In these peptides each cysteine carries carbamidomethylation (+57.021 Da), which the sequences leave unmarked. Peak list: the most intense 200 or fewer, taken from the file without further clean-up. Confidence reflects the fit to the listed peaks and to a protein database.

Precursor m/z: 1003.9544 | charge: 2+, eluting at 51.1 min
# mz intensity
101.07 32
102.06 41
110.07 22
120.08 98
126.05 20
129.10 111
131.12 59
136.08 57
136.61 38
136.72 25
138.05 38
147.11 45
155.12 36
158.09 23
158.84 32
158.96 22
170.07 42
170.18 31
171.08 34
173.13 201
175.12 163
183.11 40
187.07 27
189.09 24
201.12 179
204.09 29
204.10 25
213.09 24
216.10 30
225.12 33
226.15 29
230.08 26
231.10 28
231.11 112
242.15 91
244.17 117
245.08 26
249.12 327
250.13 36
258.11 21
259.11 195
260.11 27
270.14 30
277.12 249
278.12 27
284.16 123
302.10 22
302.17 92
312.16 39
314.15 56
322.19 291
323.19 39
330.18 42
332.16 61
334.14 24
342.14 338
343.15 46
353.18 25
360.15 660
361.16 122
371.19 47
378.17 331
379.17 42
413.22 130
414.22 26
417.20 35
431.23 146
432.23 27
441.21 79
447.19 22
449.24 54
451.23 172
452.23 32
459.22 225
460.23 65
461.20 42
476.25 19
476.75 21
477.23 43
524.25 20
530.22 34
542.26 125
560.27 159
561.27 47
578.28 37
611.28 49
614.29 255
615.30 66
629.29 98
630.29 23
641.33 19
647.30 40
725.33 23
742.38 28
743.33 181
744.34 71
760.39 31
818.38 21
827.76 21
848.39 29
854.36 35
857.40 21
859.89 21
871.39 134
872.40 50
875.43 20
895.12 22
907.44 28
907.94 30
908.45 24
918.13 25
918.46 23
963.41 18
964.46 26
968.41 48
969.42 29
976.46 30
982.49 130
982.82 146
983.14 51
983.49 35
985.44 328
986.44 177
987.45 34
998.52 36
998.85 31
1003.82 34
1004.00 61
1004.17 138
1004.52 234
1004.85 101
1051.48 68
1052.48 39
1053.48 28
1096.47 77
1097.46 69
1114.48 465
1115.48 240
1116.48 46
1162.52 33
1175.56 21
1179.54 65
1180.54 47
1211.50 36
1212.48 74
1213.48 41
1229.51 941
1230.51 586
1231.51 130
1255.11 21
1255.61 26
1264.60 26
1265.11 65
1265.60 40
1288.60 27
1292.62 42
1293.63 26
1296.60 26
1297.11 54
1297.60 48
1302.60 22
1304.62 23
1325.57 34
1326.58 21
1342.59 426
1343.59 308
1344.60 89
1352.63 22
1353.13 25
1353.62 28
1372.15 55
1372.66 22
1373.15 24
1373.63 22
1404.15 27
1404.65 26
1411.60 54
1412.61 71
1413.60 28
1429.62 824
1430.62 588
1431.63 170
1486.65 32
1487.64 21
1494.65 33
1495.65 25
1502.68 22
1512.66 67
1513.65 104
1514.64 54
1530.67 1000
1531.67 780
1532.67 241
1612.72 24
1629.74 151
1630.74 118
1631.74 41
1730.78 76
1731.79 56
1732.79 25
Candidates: {"EFTVTSLDENQEYEFR": 0.99}
Calculated mass: 2005.8905 Da
Error: +1.9 ppm
Intensity explained: 72%
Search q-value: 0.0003
Protein: Titin (TTN, Q8WZ42)
Neutral mass: 2005.894 Da
Stretches of unproven order: E1-F2
Assigned peaks: 1530.67 y12+, 1229.51 y9+, 1429.62 y11+, 1531.67 y12+ iso1, 360.15 b3-H2O+, 1430.62 y11+ iso1, 1230.51 y9+ iso1, 1114.48 y8+, 1342.59 y10+, 378.17 b3+, 985.44 y7+, 249.12 a2+, 1343.59 y10+ iso1, 322.19 y2+, 614.29 y4+, 277.12 b2+, 1532.67 y12+ iso2, 1115.48 y8+ iso1, 459.22 b4-H2O+, 173.13 internal-TV-CO, 259.11 b2-H2O+, 743.33 y5+, 201.12 internal-TV, 986.44 y7+ iso1, 451.23 y3+, 1431.63 y11+ iso2, 175.12 y1+, 560.27 b5-H2O+, 1629.74 y13+, 871.39 y6+, 1231.51 y9+ iso2, 284.16 internal-TVT-H2O, 361.16 b3-H2O+ iso1, 1630.74 y13+ iso1, 1513.65 y12-NH3+, 120.08 imm F, 302.17 internal-TVT, 1344.60 y10+ iso2, 1096.47 y8-H2O+, 1730.78 y14+, 1212.48 y9-NH3+, 1412.61 y11-H2O+ iso1, 744.34 y5+ iso1, 1097.46 y8-NH3+, 1512.66 y12-H2O+, 615.30 y4+ iso1, 460.23 b4-H2O+ iso1, 136.08 imm Y, 1731.79 y14+ iso1, 1514.64 y12-NH3+ iso1, 1411.60 y11-H2O+, 449.24 a4+, 872.40 y6+ iso1, 968.41 y7-NH3+, 561.27 b5-H2O+ iso1, 1116.48 y8+ iso2, 477.23 b4+, 379.17 b3+ iso1, 1213.48 y9-NH3+ iso1, 102.06 a1+, 1631.74 y13+ iso2, 183.11 internal-TV-H2O, 647.30 b6-H2O+, 323.19 y2+ iso1, 578.28 b5+, 1211.50 y9-H2O+, 250.13 a2+ iso1, 854.36 y6-NH3+, 417.20 internal-TSLD, 1325.57 y10-NH3+, 171.08 internal-TS-H2O, 987.45 y7+ iso2, 101.07 imm Q, 452.23 y3+ iso1, 760.39 b7-H2O+, 278.12 b2+ iso1, 260.11 b2-H2O+ iso1, 245.08 internal-DE, 1732.79 y14+ iso2, 189.09 internal-TS, 1612.72 y13-NH3+, 725.33 y5-H2O+, 158.09 y1-NH3+, 258.11 internal-QE, 1326.58 y10-NH3+ iso1

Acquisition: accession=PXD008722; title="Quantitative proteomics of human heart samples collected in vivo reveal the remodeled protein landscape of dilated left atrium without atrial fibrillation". The sample was sourced from Homo sapiens. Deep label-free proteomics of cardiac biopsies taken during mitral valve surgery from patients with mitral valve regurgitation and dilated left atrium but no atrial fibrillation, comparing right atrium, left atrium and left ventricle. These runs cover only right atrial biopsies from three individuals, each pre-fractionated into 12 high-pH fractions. Sample details: material: right atrium biopsy; clinical group: mitral valve regurgitation; fraction: 10. Enzymatic digestion was performed using trypsin. Fragmentation: HCD; instrument: Q Exactive.